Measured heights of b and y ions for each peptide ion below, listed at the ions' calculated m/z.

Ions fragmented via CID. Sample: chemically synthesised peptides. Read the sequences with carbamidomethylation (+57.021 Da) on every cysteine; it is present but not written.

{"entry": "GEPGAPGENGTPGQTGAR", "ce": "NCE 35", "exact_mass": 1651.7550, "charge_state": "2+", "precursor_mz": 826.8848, "mzs": [733.853, 621.297, 1241.587, 686.358, 809.342, 967.412, 412.183, 787.406, 844.427, 958.470, 695.299, 656.816, 404.225, 866.364, 1350.592, 509.235, 1064.464, 1478.651, 341.146, 284.124, 1407.614, 589.305, 303.178, 532.284], "intensities": [100, 47, 32, 24, 17, 12, 12, 3, 3, 3, 3, 3, 2, 2, 1, 1, 1, 1, 1, 1, 1, 1, 1, 1], "ann": ["y16++", "y13++", "y13", "y7", "b9", "b11", "b5", "y8", "y9", "y10", "b8", "y14++", "y4", "b10", "b15", "b6", "b12", "b17", "b4", "b3", "b16", "y6", "y3", "y5"]}

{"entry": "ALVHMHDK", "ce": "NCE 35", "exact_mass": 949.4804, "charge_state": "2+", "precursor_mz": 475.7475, "mzs": [383.687, 667.298, 766.366, 421.256, 804.382, 530.239, 185.128, 334.153, 689.355, 440.229, 262.140, 399.199, 402.695, 552.296, 284.197, 147.113, 345.181, 211.132, 879.451], "intensities": [100, 75, 44, 43, 40, 35, 31, 30, 27, 23, 20, 17, 14, 13, 10, 7, 4, 2, 1], "ann": ["y6++", "y5", "y6", "b4", "b7", "y4", "b2", "y5++", "b6", "y7++", "y2", "y3", "b7++", "b5", "b3", "y1", "b6++", "b4++", "y7"]}

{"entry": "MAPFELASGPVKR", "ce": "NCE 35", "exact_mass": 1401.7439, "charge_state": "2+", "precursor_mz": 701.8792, "mzs": [600.840, 643.389, 714.426, 827.510, 556.357, 636.359, 956.552, 499.335, 689.333, 1200.674, 760.370, 576.249, 1103.621, 552.314, 478.780, 847.402, 1228.639, 303.214, 904.423, 300.138, 1100.544, 447.206, 414.259, 1271.711, 402.282, 203.085, 1001.476, 322.198], "intensities": [100, 13, 12, 10, 9, 6, 5, 3, 3, 3, 3, 2, 2, 2, 1, 1, 1, 1, 1, 1, 1, 1, 1, 1, 1, 1, 1, 1], "ann": ["y11++", "y6", "y7", "y8", "y5", "y12++", "y9", "y4", "b6", "y11", "b7", "b5", "y10", "y10++", "y9++", "b8", "b12", "y2", "b9", "b3", "b11", "b4", "y8++", "y12", "y3", "b2", "b10", "y6++"]}

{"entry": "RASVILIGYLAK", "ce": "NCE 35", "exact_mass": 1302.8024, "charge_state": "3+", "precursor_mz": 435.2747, "mzs": [377.253, 551.319, 640.414, 527.330, 320.711, 332.705, 664.403, 389.247, 405.763, 414.246, 579.356, 494.297, 777.487, 543.837, 264.169, 495.323, 487.295, 218.150, 445.789, 538.839, 574.358, 147.113, 331.234, 247.652, 228.146, 276.163, 753.498, 315.178, 810.520, 973.583, 158.092, 166.121, 890.571, 1076.671, 989.639], "intensities": [100, 98, 56, 45, 43, 35, 34, 26, 21, 16, 14, 12, 10, 9, 6, 4, 4, 4, 3, 3, 2, 2, 2, 1, 1, 1, 1, 1, 1, 1, 1, 1, 1, 1, 1], "ann": ["b7++", "y5", "b6", "b5", "b6++", "y6++", "y6", "y7++", "b8++", "b4", "b11++", "y4", "y7", "b10++", "b5++", "y9++", "b9++", "y2", "y8++", "y10++", "y11++", "y1", "y3", "y4++", "b2", "y5++", "b7", "b3", "b8", "b9", "b3++", "y3++", "y8", "y10", "y9"]}

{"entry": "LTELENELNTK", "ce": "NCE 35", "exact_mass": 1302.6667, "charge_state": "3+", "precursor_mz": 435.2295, "mzs": [457.266, 586.308, 344.182, 700.351, 475.287, 829.394, 215.139, 362.203, 359.690, 545.275, 604.330, 718.373, 480.753, 302.669, 238.147, 248.160, 147.113, 942.478, 847.416], "intensities": [100, 83, 47, 25, 25, 23, 21, 15, 13, 10, 7, 6, 3, 3, 2, 2, 2, 1, 1], "ann": ["b4", "b5", "b3", "b6", "y4", "b7", "b2", "y3", "y6++", "y9++", "y5", "y6", "y8++", "y5++", "y4++", "y2", "y1", "b8", "y7"]}

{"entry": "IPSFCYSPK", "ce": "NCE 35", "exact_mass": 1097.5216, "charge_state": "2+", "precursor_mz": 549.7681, "mzs": [493.226, 888.392, 985.445, 654.292, 801.360, 211.144, 445.245, 244.166, 331.198, 855.371, 768.339, 298.176, 401.184, 605.275, 327.649, 952.423], "intensities": [100, 18, 10, 5, 4, 3, 2, 2, 1, 1, 1, 1, 1, 1, 1, 1], "ann": ["y8++", "y7", "y8", "y5", "y6", "b2", "b4", "y2", "y3", "b7", "b6", "b3", "y6++", "b5", "y5++", "b8"]}

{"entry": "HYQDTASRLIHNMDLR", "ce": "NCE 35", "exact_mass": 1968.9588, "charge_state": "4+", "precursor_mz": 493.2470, "mzs": [288.203, 476.258, 593.304, 544.215, 479.573, 441.558, 648.313, 661.834, 480.220, 611.641, 536.762, 557.286, 663.359, 534.270, 403.230, 645.263, 301.130, 627.840, 523.253, 771.396, 514.600, 599.290, 324.660, 393.190, 175.119, 429.188, 584.324, 272.611, 785.372, 300.157, 389.885, 402.170, 323.135, 716.300, 395.872, 320.483, 718.855, 358.177, 358.654, 784.375, 506.274, 337.852, 215.098, 898.431, 898.456, 841.889, 1185.601, 202.119, 267.639, 713.883, 835.426, 803.332], "intensities": [100, 91, 48, 46, 42, 36, 36, 35, 30, 28, 19, 14, 14, 13, 13, 12, 12, 9, 8, 7, 7, 6, 5, 5, 5, 4, 4, 4, 3, 3, 2, 2, 2, 2, 2, 2, 2, 2, 2, 2, 2, 1, 1, 1, 1, 1, 1, 1, 1, 1, 1, 1], "ann": ["y2", "y12+++", "b10++", "b4", "b12+++", "b11+++", "y5", "b11++", "b8++", "y15+++", "b9++", "y14+++", "y11++", "y4", "y3", "b5", "b2", "y10++", "b13+++", "y13++", "y13+++", "b15+++", "y5++", "y6++", "y1", "b3", "y9++", "b4++", "y6", "y7+++", "y9+++", "b7++", "b5++", "b6", "b10+++", "b8+++", "b12++", "b9+++", "b6++", "b13++", "y8++", "y8+++", "b3++", "b15++", "y7", "b14++", "b10", "y3++", "y4++", "y12++", "y14++", "b7"]}